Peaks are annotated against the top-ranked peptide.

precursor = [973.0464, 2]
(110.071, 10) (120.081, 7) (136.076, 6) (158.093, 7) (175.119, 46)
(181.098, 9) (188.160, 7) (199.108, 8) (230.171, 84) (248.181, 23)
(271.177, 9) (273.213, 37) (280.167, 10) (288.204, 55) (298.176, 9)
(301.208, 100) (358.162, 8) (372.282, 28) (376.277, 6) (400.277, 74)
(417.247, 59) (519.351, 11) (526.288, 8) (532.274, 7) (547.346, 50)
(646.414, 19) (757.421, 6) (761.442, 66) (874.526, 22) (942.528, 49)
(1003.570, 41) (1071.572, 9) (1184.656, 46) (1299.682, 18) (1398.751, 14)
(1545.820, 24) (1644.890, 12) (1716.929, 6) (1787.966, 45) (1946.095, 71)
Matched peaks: 120.081 [immonium F]; 158.093 [y1-NH3]; 175.119 [y1]; 181.098 [internal PT-H2O]; 199.108 [internal PT]; 230.171 [tag ion]; 271.177 [y2-NH3]; 273.213 [a1]; 280.167 [internal PTV-H2O]; 288.204 [y2]; 298.176 [internal PTV]; 301.208 [b1]; 358.162 [internal DLE]; 372.282 [a2]; 400.277 [b2]; 417.247 [y3]; 519.351 [a3]; 526.288 [internal PTVID]; 532.274 [y4]; 547.346 [b3]; 646.414 [b4]; 761.442 [b5]; 874.526 [b6]; 942.528 [y8]; 1003.570 [b7]; 1071.572 [y9]; 1184.656 [y10]; 1299.682 [y11]; 1398.751 [y12]; 1545.820 [y13]; 1644.890 [y14]
Candidate: [TMT6plex]-AVFVDLEPTVIDEIR
Confidence in the match: 99%
Also possible: nothing close
Monoisotopic mass: 1944.0771 Da; Precursor mass error: +0.6 ppm; Matched intensity: 84%; Protein match: Tubulin alpha-4A chain (TUBA4A, P68366); Protein positions: 65-79; Precursor neutral mass: 1944.078 Da

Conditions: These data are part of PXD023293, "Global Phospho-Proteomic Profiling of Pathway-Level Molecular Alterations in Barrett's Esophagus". Biological source: Homo sapiens. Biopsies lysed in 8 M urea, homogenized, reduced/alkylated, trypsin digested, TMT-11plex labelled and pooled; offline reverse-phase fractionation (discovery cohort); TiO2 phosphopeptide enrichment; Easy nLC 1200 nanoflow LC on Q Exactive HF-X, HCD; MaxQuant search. Sample conditions: material: esophageal biopsy; multiplexed: Barrett's esophagus, paired adjacent normal and non-Barrett's control biopsies. Digestion: trypsin. The mass spectrometer was Q Exactive HF-X. Where isotope peaks gave a fragment's charge, it was converted to its singly charged m/z.